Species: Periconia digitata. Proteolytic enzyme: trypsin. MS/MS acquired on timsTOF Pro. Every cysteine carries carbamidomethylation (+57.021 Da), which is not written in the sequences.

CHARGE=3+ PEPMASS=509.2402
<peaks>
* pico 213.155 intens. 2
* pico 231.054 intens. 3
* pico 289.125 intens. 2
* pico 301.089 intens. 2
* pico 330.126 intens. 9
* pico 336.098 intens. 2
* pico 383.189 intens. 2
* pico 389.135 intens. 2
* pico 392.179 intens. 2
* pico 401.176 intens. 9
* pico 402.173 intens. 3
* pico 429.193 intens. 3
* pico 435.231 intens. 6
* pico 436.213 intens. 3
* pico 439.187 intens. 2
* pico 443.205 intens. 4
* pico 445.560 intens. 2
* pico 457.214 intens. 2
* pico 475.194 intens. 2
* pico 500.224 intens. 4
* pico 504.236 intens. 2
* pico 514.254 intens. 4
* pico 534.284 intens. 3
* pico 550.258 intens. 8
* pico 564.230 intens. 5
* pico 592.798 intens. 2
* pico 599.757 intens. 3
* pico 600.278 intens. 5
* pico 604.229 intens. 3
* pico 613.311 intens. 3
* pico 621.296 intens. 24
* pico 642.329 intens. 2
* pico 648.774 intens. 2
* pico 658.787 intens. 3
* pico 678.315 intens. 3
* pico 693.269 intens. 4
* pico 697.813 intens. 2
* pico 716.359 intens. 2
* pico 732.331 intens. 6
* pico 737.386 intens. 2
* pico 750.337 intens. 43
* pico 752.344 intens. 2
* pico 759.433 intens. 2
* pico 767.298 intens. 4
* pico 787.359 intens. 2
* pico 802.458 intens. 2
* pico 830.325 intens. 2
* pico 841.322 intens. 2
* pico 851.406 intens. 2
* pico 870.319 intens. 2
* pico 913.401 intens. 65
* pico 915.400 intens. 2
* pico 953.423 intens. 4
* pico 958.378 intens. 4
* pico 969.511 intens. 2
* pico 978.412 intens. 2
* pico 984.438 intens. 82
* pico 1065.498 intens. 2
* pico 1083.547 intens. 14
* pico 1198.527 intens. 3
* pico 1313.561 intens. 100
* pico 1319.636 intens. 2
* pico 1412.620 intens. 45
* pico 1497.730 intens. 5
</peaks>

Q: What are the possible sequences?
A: LVDDVAYEADCKK
How sure: very strong
Close rivals: n/a

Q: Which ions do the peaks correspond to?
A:
mz,ion
213.155,b2+
330.126,internal VDD
429.193,internal VDDV
435.231,y3+
443.205,b4+
475.194,internal ADCK
550.258,y4+
599.757,y10++
613.311,b6+
621.296,y5+
648.774,y11-NH3++
697.813,y12-H2O++
732.331,y6-H2O+
750.337,y6+
913.401,y7+
984.438,y8+
1065.498,y9-H2O+
1198.527,y10+
1313.561,y11+
1412.620,y12+

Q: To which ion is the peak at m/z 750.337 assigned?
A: m/z 750.337 is labelled y6+, which refers to the last 6 residues (EADCKK), charge 1+.

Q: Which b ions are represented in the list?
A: b2, b4 and b6.

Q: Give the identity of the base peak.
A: m/z 1313.561 = y11+; the last 11 residues (DDVAYEADCKK), charge 1+.